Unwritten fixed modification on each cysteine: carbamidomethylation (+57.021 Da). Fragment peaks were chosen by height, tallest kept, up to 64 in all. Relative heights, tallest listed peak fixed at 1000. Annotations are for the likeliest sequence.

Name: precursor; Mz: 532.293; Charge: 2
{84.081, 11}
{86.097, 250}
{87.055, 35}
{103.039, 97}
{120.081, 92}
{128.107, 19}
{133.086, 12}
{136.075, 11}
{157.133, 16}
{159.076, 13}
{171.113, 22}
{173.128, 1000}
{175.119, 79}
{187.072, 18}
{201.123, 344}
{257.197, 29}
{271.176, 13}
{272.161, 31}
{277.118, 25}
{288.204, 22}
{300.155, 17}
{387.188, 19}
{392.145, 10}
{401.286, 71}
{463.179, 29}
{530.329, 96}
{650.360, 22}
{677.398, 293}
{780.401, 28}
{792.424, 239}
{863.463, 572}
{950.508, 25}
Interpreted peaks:
175.119  y1 +R
288.204  y2 +L
401.286  y3 +I
530.329  y4 +E
677.398  y5 +F
792.424  y6 +D
863.463  y7 +A
201.123  b2 +SL
272.161  b3 +A
387.188  b4 +D
271.176  y2-NH3
173.128  a2
159.076  int(AD-CO)
187.072  int(AD)
277.118  int(FE)
300.155  int(LAD)
392.145  int(DFE)
86.097  Imm-L/I
120.081  Imm-F
Interpretation: SLADFEILR
Confidence: 0.99
Modified residues: none; Molecular formula: C48H78N12O15; Calculated monoisotopic mass: 1062.5710 Da; Matched intensity: 90%; Bonds covered: 7 of 8; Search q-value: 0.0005; Species: Sordaria macrospora; Observed mass: 1062.571 Da; Termini: one end was not made by the enzyme

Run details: Sampled organism(s): Sordaria macrospora. Experimental condition: strain: R19027 (wild type); genotype: wild type; genome: PRJNA391581; material: mycelium; time: 7 days; medium: BMM liquid medium; method: trypsin digestion, pH 8. The peptides result from digestion with trypsin.